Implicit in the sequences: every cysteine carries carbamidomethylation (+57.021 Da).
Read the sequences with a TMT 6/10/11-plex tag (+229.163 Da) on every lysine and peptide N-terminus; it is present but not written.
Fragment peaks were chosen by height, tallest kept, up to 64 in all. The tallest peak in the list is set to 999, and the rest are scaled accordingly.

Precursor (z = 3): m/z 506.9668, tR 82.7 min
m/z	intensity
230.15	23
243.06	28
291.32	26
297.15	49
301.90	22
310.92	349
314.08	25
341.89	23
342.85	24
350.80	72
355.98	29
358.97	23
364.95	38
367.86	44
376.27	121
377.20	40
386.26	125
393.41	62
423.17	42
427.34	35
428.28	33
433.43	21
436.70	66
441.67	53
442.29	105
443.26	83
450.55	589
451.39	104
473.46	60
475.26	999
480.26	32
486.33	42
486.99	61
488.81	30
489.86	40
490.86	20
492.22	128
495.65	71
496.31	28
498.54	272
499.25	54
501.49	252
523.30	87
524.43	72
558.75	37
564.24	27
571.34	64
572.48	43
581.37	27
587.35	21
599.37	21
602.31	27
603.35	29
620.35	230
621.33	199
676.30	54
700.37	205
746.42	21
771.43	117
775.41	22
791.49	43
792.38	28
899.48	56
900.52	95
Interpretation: LHTFGNPFK, probability 0.99
Theoretical neutral mass: 1517.8760 Da | Precursor mass error: +1.7 ppm | Matched intensity: 33% | Bond coverage: 7 of 8 | Precursor neutral mass: 1517.879 Da | Residues the ladder does not order: L1-H2
Assignments: 376.27 (y1), 523.30 (y2), 620.35 (y3), 310.92 (y3++), 367.86 (y4++), 791.49 (y5), 480.26 (b2), 581.37 (b3), 899.48 (b6), 450.55 (b6++), 498.54 (b7++), 377.20 (y1 isotope), 792.38 (y5 isotope)

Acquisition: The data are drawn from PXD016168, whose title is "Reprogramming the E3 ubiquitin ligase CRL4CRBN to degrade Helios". The sample material stems from Homo sapiens. Recorded for this sample: run type: fraction series; strain: Jurkat; material: cells; health: T-cell acute lymphoblastic leukemia cell line; time: 4 hours; tmt channels: vehicle (DMSO) x3, ALV1 1 µM, ALV2 1 µM; fraction: 6. Proteolysis: trypsin. Recorded with CID fragmentation (instrument: Orbitrap Fusion Lumos). MS2 resolution: low (0.5 m/z tolerance).